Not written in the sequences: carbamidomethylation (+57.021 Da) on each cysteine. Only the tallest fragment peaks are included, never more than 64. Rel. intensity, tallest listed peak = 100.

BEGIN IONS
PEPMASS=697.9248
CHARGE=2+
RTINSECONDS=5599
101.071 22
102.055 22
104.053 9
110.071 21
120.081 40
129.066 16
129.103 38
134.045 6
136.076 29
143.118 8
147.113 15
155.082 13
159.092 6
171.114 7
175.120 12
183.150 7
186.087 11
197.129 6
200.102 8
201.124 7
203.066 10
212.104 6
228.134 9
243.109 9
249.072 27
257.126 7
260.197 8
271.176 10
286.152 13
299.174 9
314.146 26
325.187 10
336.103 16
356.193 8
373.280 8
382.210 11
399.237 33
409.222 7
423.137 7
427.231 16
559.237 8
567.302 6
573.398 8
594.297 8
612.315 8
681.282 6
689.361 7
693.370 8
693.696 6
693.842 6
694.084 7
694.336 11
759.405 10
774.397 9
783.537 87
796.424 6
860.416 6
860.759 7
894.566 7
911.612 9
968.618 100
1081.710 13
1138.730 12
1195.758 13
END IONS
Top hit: GAAGGIGQPLSLLIK
Match confidence: 0.99
Other candidates: none close
PTMs: none
Chemical formula: C63H111N17O18
Monoisotopic mass: 1393.8293 Da
Error: +4.1 ppm
Backbone bonds with an ion: 10 of 14
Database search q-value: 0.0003
Neutral mass: 1393.835 Da
Order not fixed by the main ion series: G1-A2, G7-Q8, P9-L10, S11-L12
Annotation:
a2	101.071
b2	129.066
y1-H2O	129.103
int GI-CO	143.118
y1	147.113
int GI	171.114
int GQ	186.087
b3	200.102
int LS	201.124
int GGI	228.134
b4	257.126
y2	260.197
a5	286.152
int IGQ	299.174
b5	314.146
int GIGQ	356.193
y3	373.280
a6	399.237
b6-H2O	409.222
b6	427.231
y5	573.398
b8-H2O	594.297
b8	612.315
y7	783.537
y8-NH3	894.566
y9	968.618
y10	1081.710
y11	1138.730
y12	1195.758

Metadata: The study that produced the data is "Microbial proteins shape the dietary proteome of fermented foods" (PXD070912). Conditions of this sample: material: tempeh; extract: SDS lysate, S-Trap tryptic peptides. Proteolytic enzyme: trypsin. These are HCD spectra acquired on Orbitrap Exploris 480.